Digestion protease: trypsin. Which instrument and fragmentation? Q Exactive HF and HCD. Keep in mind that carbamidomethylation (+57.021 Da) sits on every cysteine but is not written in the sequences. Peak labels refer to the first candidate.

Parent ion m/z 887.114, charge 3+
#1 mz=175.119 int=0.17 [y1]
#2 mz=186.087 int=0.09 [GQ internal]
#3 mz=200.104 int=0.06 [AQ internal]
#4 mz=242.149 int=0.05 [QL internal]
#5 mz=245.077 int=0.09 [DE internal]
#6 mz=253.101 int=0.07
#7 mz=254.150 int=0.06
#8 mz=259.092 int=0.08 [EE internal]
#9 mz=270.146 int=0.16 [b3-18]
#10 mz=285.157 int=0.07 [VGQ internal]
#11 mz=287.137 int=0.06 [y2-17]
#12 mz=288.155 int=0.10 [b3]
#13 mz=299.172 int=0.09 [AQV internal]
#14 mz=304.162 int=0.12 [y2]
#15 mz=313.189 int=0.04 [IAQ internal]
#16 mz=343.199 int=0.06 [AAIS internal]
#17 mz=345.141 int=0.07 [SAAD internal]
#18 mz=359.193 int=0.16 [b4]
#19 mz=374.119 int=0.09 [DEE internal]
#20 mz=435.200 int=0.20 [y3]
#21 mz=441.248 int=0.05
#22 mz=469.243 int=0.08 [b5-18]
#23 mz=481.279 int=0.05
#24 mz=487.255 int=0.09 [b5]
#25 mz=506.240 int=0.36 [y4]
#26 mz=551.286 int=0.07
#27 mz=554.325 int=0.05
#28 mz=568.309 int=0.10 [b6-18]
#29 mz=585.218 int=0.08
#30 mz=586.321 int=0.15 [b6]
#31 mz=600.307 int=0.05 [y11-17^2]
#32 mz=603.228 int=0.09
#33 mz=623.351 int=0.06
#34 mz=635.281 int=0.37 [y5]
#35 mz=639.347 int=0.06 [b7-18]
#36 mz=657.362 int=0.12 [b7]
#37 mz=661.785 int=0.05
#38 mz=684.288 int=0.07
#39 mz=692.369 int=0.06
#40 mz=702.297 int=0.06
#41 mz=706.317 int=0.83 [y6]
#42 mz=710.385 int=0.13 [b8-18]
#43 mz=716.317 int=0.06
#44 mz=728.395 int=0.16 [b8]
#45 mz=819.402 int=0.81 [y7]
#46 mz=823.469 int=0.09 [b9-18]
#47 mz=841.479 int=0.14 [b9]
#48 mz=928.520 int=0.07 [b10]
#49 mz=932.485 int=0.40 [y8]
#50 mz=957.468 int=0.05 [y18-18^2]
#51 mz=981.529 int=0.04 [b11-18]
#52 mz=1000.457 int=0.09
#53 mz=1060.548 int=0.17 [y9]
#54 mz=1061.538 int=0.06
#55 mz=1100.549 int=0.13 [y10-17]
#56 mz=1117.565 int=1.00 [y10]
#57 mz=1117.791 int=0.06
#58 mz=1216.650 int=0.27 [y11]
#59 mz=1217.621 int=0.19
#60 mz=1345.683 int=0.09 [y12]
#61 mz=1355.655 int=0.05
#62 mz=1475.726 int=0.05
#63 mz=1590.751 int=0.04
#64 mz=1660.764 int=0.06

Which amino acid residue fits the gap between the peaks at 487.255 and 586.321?
Peak-to-peak difference 99.066; matches valine (V), residue mass 99.068.

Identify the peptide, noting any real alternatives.
SSIAQVAAISAADEEVGQLIAEAMER
How sure: almost certain